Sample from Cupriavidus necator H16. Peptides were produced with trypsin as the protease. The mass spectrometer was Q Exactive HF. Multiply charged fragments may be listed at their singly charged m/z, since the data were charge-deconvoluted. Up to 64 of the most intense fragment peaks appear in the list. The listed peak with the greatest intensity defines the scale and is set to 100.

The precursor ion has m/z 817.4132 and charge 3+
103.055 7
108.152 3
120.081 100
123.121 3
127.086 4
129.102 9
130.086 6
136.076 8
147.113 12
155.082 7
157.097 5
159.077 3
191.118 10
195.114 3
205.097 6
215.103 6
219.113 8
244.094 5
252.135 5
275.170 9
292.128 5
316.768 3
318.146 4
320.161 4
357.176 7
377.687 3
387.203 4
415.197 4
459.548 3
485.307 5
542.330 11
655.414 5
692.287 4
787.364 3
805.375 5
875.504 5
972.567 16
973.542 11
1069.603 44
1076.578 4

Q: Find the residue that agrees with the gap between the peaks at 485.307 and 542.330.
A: A difference of 57.023 is observed; it matches glycine (G), residue mass 57.021.

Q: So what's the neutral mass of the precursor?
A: 2449.218 Da, the result of (m/z minus 1.00728) times 3.

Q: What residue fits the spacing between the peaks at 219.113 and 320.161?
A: The separation is 101.048, consistent with threonine (T) at residue mass 101.048.

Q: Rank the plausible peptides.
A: FATENEIVDAFGSPPGYLGPIGAK
ID confidence: secure, 99%
Next best: nothing close

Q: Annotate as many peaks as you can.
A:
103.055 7 unassigned
108.152 3 unassigned
120.081 100 imm F
123.121 3 unassigned
127.086 4 int(PG-CO)
129.102 9 y(1)-H2O
130.086 6 y(1)-NH3
136.076 8 imm Y
147.113 12 y(1)
155.082 7 int(PG)
157.097 5 unassigned
159.077 3 unassigned
191.118 10 a(2)
195.114 3 int(PP)
205.097 6 int(FG)
215.103 6 int(VD)
219.113 8 b(2)
244.094 5 int(EN)
252.135 5 int(PPG)
275.170 9 y(3)
292.128 5 int(FGS)
316.768 3 unassigned
318.146 4 int(PGY)
320.161 4 b(3)
357.176 7 int(NEI)
377.687 3 unassigned
387.203 4 unassigned
415.197 4 int(PPGY)
459.548 3 unassigned
485.307 5 y(5)
542.330 11 y(6)
655.414 5 y(7)
692.287 4 b(6)
787.364 3 b(7)-H2O
805.375 5 b(7)
875.504 5 y(9)
972.567 16 unassigned
973.542 11 unassigned
1069.603 44 y(11)
1076.578 4 unassigned

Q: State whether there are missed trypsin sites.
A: None were missed.